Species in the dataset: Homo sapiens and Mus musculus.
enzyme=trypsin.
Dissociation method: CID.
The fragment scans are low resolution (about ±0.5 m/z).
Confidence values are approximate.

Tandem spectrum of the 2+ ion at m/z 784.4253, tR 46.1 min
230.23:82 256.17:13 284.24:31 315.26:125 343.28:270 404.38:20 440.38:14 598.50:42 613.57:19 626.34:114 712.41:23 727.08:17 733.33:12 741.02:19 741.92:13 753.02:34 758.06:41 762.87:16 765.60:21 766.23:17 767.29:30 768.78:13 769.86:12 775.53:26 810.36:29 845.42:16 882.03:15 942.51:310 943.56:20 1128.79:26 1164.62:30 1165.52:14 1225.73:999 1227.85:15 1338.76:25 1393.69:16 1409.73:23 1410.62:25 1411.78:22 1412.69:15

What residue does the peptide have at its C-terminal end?
Arginine, symbol R.

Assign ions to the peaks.
ion	m/z
y3 +TQR	404.38
y8	942.51
y9 +W	1128.79
y10 +P	1225.73
b1 +[+229.1629]-L	343.28
b3 +PW	626.34
b5 +PS	810.36
b8 +PQE	1164.62
a1	315.26
a3	598.50
parent-H2O²⁺	775.53
y8+i	943.56
b8+i	1165.52

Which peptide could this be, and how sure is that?
[+229.1629]-LPWPSPQETQR
Certainty: near certain, 99%